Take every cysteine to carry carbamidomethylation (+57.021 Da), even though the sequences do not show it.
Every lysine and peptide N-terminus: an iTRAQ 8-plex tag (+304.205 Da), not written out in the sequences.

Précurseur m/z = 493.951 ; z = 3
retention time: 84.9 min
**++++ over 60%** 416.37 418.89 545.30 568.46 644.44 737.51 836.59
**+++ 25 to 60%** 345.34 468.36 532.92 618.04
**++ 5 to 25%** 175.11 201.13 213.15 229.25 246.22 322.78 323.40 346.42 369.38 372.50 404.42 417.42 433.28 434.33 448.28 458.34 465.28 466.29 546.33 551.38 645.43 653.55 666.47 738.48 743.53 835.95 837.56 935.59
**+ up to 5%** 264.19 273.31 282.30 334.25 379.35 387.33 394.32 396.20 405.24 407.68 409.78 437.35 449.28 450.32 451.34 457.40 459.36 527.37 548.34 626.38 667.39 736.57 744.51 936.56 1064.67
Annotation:
- 175.11: y1
- 246.22: y2
- 345.34: y3
- 416.37: y4
- 545.30: y5
- 273.31: y5++
- 644.44: y6
- 322.78: y6++
- 743.53: y7
- 372.50: y7++
- 465.28: y9++
- 404.42: b1
- 551.38: b2
- 666.47: b3
- 737.51: b4
- 369.38: b4++
- 836.59: b5
- 418.89: b5++
- 935.59: b6
- 468.36: b6++
- 1064.67: b7
- 532.92: b7++
- 568.46: b8++
- 618.04: b9++
- 653.55: b10++
- 229.25: y2-NH3
- 527.37: y5-H2O
- 409.78: b5-H2O++
- 405.24: b1 isotope
- 417.42: y4 isotope
- 546.33: y5 isotope
- 645.43: y6 isotope
- 667.39: b3 isotope
- 738.48: b4 isotope
- 744.51: y7 isotope
- 837.56: b5 isotope
- 936.56: b6 isotope
Match: VFDAVVEAVAR
Probability: 99%
PTMs: only the fixed ones
Chemical formula: C60[13C]7H110N17[15N]O19
Share of listed intensity explained: 88%
Cleavages seen: 10 of 10
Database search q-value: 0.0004
Neutral mass: 1478.831 Da

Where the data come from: Source species: Rattus rattus. Experimental condition: material: INS-1E insulinoma cells; strain: INS-1E. Proteolysis: trypsin. The instrument was LTQ Orbitrap Velos, and the fragmentation method was CID. Fragments were measured at unit resolution, so match them within 0.5 m/z.